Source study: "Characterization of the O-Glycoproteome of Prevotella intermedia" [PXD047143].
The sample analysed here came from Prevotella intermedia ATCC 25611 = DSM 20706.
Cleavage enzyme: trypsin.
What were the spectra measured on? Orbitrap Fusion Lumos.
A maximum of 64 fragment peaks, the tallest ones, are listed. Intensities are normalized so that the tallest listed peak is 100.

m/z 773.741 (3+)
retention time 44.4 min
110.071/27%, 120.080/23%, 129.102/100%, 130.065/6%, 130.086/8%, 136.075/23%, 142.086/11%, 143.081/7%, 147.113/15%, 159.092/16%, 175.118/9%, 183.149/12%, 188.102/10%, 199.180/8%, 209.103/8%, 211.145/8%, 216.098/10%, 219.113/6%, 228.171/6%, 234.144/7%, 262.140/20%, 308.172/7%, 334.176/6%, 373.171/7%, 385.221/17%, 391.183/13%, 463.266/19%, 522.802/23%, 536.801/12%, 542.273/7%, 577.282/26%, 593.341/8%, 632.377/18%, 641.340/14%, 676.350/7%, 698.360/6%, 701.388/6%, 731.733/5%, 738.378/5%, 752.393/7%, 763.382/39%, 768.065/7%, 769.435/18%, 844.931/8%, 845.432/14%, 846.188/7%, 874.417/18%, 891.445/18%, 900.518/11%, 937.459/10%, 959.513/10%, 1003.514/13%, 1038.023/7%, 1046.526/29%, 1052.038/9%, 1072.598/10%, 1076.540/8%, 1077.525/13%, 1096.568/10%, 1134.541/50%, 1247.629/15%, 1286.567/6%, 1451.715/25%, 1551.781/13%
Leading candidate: KVSFVAHVGFLGWQSVK(cm)EDK
How sure: moderate
Assigned peaks:
129.102: y1-H2O
1134.541: y9
763.382: y6
1046.526: y18++
110.071: immonium H
577.282: y4
1451.715: y12
120.080: immonium F
262.140: y2
463.266: b9++
874.417: y7-NH3
891.445: y7
769.435: b7
632.377: b6
385.221: b7++
159.092: immonium W
147.113: y1
1247.629: y10
1077.525: y8
391.183: y3
536.801: b10++
1072.598: b10
188.102: internal-QS-CO
216.098: internal-QS
211.145: b2-NH3
130.086: y1-NH3
593.341: b11++
209.103: internal-AH
373.171: y3-H2O
1038.023: y18-NH3++
768.065: p-NH3+++
676.350: y5
308.172: internal-VAH
228.171: b2
334.176: internal-VSF